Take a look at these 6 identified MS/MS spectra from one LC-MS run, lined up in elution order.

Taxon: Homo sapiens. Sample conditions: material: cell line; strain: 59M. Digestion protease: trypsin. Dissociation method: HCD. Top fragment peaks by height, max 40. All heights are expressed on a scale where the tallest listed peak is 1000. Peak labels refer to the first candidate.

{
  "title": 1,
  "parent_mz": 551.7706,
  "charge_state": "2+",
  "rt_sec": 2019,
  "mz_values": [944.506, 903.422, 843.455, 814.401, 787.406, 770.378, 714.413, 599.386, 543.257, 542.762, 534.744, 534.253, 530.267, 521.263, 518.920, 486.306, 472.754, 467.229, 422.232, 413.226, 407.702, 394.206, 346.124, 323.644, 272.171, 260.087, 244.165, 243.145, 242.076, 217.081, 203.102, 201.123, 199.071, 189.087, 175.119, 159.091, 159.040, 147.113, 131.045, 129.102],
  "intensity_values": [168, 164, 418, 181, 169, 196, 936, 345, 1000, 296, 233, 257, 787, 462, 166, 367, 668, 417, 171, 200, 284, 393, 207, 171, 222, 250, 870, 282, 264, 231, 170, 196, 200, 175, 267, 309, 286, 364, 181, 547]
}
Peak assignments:
147.11	y1
244.17	y2
486.31	y4
599.39	y5
714.41	y6
843.46	y7
422.23	y7^2
944.51	y8
472.75	y8^2
159.04	b1
260.09	b2
129.10	y1-H2O
413.23	y7-H2O^2
242.08	b2-H2O
131.05	a1
542.76	p-H2O^2
543.26	p-NH3^2
243.15	internal NK
346.12	internal TED
Candidate sequences:
- (carb)-DTEDINKPK (confidence 0.99)
Theoretical neutral mass: 1101.5302 Da
Precursor error: -3.2 ppm
Matched intensity: 58%
Residues whose order the peaks leave open: N6-K7

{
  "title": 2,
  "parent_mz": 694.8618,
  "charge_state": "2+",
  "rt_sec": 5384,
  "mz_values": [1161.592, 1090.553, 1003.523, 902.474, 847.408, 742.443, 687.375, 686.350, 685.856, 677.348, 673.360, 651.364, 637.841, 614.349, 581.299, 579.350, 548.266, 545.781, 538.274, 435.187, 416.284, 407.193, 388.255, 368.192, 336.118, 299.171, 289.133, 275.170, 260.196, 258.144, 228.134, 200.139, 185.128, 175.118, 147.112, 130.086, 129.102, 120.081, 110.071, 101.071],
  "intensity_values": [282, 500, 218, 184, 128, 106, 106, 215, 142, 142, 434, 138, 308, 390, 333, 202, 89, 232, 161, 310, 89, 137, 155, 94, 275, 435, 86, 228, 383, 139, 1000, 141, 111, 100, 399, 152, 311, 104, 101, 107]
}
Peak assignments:
147.11	y1
275.17	y2
388.26	y3
614.35	y5
742.44	y6
902.47	y7
1003.52	y8
1090.55	y9
545.78	y9^2
1161.59	y10
581.30	y10^2
637.84	y11^2
228.13	b2
299.17	b3
129.10	y1-H2O
130.09	y1-NH3
258.14	y2-NH3
368.19	b4-H2O
200.14	a2
685.86	p-H2O^2
686.35	p-NH3^2
185.13	internal LA
289.13	internal C(cam)K
101.07	Q immonium
Candidate sequences:
- (carb)-ALASTC(cam)KPELQK (confidence 0.99)
Theoretical neutral mass: 1387.7130 Da
Precursor error: -2.8 ppm
Matched intensity: 68%
Residues whose order the peaks leave open: P8-E9

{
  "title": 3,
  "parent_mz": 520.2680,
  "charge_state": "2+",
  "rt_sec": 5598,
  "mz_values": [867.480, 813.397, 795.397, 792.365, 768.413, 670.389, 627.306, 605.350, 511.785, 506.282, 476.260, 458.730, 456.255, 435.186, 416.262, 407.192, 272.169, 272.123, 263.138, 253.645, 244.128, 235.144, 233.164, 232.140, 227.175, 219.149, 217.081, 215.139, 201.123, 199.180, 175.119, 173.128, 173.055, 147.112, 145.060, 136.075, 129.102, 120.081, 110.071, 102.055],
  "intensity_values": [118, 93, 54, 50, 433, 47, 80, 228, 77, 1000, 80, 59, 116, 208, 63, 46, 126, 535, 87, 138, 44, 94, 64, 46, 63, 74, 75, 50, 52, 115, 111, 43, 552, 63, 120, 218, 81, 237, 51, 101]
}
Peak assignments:
175.12	y1
272.17	y2
506.28	y4
253.65	y4^2
605.35	y5
768.41	y6
867.48	y7
173.06	b1
272.12	b2
435.19	b3
145.06	a1
244.13	a2
407.19	a3
235.14	internal VY-CO
263.14	internal VY
102.06	E immonium
110.07	H immonium
136.08	Y immonium
Candidate sequences:
- (carb)-EVYVPHPR (confidence 0.99)
Theoretical neutral mass: 1038.5247 Da
Precursor error: -3.1 ppm
Matched intensity: 71%
Residues whose order the peaks leave open: P5-H6

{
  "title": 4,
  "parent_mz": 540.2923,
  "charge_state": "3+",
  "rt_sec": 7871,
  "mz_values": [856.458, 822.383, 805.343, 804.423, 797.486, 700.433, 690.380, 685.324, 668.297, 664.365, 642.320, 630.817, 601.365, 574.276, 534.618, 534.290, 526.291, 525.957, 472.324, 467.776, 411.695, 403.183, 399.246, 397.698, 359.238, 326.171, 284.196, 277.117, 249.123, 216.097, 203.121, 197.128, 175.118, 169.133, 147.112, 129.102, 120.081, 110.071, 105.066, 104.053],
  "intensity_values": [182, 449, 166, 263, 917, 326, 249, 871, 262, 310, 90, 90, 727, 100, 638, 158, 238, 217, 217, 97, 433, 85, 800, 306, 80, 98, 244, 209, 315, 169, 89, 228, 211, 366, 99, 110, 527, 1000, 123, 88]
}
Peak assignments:
175.12	y1
359.24	y3
472.32	y4
601.37	y5
700.43	y6
797.49	y7
399.25	y7^2
467.78	y8^2
685.32	b6
822.38	b7
411.70	b7^2
574.28	b10^2
630.82	b11^2
668.30	b6-NH3
403.18	b7-NH3^2
534.29	p-H2O^3
534.62	p-NH3^3
169.13	internal PV-CO
197.13	internal PV
326.17	internal PVE
110.07	H immonium
Candidate sequences:
- (carb)-RLEAGDHPVELLAR (confidence 0.99)
Theoretical neutral mass: 1617.8587 Da
Precursor error: -2.2 ppm
Matched intensity: 67%
Residues whose order the peaks leave open: R1-D6, L12-A13

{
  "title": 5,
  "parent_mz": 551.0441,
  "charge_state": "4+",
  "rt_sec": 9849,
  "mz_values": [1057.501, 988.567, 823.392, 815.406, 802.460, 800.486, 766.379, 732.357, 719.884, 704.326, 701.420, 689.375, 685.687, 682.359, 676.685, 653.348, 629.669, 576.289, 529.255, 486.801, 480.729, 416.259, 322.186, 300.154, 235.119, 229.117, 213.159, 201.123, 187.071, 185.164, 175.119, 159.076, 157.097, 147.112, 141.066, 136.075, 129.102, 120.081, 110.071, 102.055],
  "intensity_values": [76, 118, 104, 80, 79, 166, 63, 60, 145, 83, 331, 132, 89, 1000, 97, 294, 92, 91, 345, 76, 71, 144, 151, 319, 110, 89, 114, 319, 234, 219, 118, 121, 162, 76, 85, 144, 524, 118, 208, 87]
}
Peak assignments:
175.12	y1
416.26	y4
823.39	y7
480.73	y8^2
1057.50	y9
529.26	y9^2
629.67	y16^3
653.35	y17^3
682.36	y18^3
157.10	b1
129.10	a1
141.07	internal SA-H2O
159.08	internal SA
185.16	internal IV-CO
187.07	internal DA
213.16	internal IV
235.12	internal HP
102.06	E immonium
110.07	H immonium
136.08	Y immonium
Candidate sequences:
- (carb)-LSALRPIVNHPHYEDAGLR (confidence 0.90)
Theoretical neutral mass: 2200.1501 Da
Precursor error: -1.3 ppm
Matched intensity: 61%
Residues whose order the peaks leave open: L4-H10, Y13-D15, A16-L18

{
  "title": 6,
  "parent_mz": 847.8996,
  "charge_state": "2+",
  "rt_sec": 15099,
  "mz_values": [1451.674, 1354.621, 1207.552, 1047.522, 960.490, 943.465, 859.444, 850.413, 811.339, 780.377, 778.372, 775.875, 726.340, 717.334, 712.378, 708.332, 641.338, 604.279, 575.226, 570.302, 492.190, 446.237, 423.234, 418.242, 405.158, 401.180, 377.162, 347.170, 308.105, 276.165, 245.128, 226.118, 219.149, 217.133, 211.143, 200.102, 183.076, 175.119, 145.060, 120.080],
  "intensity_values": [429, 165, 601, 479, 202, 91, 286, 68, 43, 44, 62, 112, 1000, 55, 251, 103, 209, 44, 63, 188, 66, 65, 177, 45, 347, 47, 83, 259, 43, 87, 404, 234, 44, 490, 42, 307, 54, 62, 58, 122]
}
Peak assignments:
175.12	y1
276.17	y2
423.23	y3
570.30	y4
641.34	y5
712.38	y6
859.44	y7
960.49	y8
1047.52	y9
1207.55	y10
604.28	y10^2
1354.62	y11
1451.67	y12
726.34	y12^2
775.88	y13^2
145.06	b1
943.47	y8-NH3
717.33	y12-H2O^2
226.12	b2-H2O
217.13	internal PF-CO
245.13	internal PF
308.11	internal FC(cam)
405.16	internal PFC(cam)
492.19	internal PFC(cam)S
120.08	F immonium
Candidate sequences:
- (carb)-TVPFC(cam)STFAAFFTR (confidence 0.99)
Theoretical neutral mass: 1693.7923 Da
Precursor error: -4.5 ppm
Matched intensity: 82%
Residues whose order the peaks leave open: none